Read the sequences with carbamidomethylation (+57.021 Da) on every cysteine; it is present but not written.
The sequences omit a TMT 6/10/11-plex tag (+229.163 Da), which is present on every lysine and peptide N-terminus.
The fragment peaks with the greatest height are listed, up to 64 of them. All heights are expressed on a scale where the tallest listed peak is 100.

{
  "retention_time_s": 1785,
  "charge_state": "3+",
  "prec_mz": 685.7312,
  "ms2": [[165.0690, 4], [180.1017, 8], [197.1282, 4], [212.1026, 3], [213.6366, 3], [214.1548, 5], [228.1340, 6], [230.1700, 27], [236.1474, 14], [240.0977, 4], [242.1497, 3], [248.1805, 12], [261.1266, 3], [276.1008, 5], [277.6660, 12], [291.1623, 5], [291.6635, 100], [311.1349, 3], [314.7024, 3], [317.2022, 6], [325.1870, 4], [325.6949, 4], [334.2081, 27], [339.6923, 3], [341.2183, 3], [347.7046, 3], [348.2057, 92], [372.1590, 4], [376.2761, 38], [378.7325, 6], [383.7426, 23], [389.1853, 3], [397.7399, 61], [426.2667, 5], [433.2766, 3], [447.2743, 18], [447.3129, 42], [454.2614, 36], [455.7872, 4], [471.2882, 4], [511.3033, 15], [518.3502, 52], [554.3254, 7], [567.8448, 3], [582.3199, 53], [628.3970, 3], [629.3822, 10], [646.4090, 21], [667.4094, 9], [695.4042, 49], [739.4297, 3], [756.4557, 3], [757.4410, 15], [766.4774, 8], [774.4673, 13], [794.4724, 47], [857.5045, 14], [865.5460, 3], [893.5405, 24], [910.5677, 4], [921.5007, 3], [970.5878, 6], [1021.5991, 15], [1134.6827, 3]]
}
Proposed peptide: SHQLVVQLM[+15.9949]QQAAK, 99%
Elemental formula: C84[13C]8H157N23[15N]2O25S
Explained intensity: 83%
Backbone bonds with an ion: 13 of 13
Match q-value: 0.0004
Observed mass: 2054.172 Da
Order not shown by the fragments: none
Fragment annotation:
| m/z | ion |
|---|---|
| 214.1548 | QL-CO internal |
| 228.1340 | VQ internal |
| 230.1700 | cleaved tag |
| 242.1497 | QL internal |
| 261.1266 | LM[+15.9949] internal |
| 276.1008 | M[+15.9949]Q internal |
| 291.6635 | b_3²⁺ |
| 317.2022 | b_1 |
| 339.6923 | b_4-NH3²⁺ |
| 341.2183 | QLV internal |
| 348.2057 | b_4²⁺ |
| 376.2761 | y_1 |
| 389.1853 | QLM[+15.9949] internal |
| 397.7399 | b_5²⁺ |
| 426.2667 | a_2 |
| 447.2743 | b_6²⁺ |
| 447.3129 | y_2 |
| 454.2614 | b_2 |
| 511.3033 | b_7²⁺ |
| 518.3502 | y_3 |
| 554.3254 | a_3 |
| 567.8448 | b_8²⁺ |
| 582.3199 | b_3 |
| 628.3970 | y_4-H2O |
| 629.3822 | y_4-NH3 |
| 646.4090 | y_4 |
| 667.4094 | a_4 |
| 695.4042 | b_4 |
| 757.4410 | y_5-NH3 |
| 766.4774 | a_5 |
| 774.4673 | y_5 |
| 794.4724 | b_5 |
| 857.5045 | y_6-CH4SO |
| 865.5460 | a_6 |
| 893.5405 | b_6 |
| 921.5007 | y_6 |
| 970.5878 | y_7-CH4SO |
| 1021.5991 | b_7 |
| 1134.6827 | b_8 |

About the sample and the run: The sample analysed here came from Rattus norvegicus. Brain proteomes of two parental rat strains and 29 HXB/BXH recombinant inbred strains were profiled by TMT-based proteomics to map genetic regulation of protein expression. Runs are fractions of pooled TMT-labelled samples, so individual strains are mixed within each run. Recorded for this sample: material: whole brain. Protein digestion was performed with trypsin. The mass spectrometer used was Orbitrap Fusion, with HCD as the fragmentation method.